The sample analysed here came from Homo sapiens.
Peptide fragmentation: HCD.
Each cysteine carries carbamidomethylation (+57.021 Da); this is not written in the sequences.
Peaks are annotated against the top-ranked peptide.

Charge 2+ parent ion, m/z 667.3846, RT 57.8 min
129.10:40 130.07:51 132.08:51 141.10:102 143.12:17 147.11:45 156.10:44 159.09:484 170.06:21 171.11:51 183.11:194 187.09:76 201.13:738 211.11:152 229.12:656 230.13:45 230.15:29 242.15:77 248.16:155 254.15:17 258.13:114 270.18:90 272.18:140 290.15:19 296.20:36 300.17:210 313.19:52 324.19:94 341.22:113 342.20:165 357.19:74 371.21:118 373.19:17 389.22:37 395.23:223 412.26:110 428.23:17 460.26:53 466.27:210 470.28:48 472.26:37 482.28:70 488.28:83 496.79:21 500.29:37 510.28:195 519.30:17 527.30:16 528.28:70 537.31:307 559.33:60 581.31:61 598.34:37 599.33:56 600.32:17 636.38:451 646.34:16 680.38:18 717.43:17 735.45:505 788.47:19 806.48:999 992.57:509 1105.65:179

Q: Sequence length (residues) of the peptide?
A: Length: 12 residues.

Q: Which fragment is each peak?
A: 147.11 is y(1) +K, 248.16 is y(2) +T, 395.23 is y(3) +F, 466.27 is y(4) +A, 537.31 is y(5) +A, 636.38 is y(6) +V, 735.45 is y(7) +V, 806.48 is y(8) +A, 992.57 is y(9) +W, 496.79 is y(9)++, 1105.65 is y(10) +L, 229.12 is b(2) +EV, 342.20 is b(3) +L, 528.28 is b(4) +W, 599.33 is b(5) +A, 129.10 is y(1)-H2O, 230.15 is y(2)-H2O, 519.30 is y(5)-H2O, 717.43 is y(7)-H2O, 788.47 is y(8)-H2O, 488.28 is y(9)-NH3++, 211.11 is b(2)-H2O, 324.19 is b(3)-H2O, 510.28 is b(4)-H2O, 581.31 is b(5)-H2O, 680.38 is b(6)-H2O, 201.13 is a(2), 500.29 is a(4), 143.12 is int(AV-CO), 171.11 is int(AV), 242.15 is int(VAA), 258.13 is int(WA), 270.18 is int(AVV), 272.18 is int(LW-CO), 290.15 is int(AAF), 300.17 is int(LW), 341.22 is int(AVVA), 357.19 is int(WAV), 371.21 is int(LWA), 389.22 is int(VAAF), 470.28 is int(VLWA), 159.09 is imm. W

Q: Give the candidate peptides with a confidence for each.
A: EVLWAVVAAFTK (confident)

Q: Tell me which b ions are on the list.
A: b2, b3, b4 and b5.

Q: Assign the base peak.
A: The peak at m/z 806.48 is the ion y(8), which here means the last 8 residues (AVVAAFTK), charge 1+.

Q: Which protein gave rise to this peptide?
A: Golgi phosphoprotein 3 (GOLPH3, Q9H4A6), residues 287 to 298.

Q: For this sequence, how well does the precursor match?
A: The calculated m/z equals 667.3794; accordingly, the error equals +7.8 ppm.